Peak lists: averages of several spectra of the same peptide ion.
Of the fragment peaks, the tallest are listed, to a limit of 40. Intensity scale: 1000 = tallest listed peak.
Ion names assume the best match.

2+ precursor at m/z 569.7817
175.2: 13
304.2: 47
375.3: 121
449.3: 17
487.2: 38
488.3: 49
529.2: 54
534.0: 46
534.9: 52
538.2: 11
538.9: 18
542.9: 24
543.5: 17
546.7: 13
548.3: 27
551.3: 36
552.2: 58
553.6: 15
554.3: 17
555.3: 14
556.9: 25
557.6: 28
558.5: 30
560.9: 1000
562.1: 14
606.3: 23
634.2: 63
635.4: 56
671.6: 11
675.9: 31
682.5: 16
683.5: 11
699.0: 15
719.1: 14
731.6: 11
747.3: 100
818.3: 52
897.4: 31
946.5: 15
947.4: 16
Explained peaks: y1 = 175.2, y2 = 304.2, y3 = 375.3, y4 = 488.3, y7 = 897.4, b4-NH3 = 487.2, b5-NH3 = 634.2, b6-NH3 = 747.3, b8-H2O = 946.5, precursor-H2O^2 = 560.9
Top hit: QLDM[Oxidation]FLAER
Reliability: 99%
Mods: oxidation on M4; Formula: C49H79N13O16S; Monoisotopic mass: 1137.5488 Da; Explained intensity: 66%; Cleavages seen: 5 of 8; Taxon: Schizosaccharomyces pombe; Stretches of unproven order: Q1-L2, D3-F5

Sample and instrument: This sample is of Schizosaccharomyces pombe origin. Fragmentation by CID. Expect fragment mass errors of up to 0.5 m/z.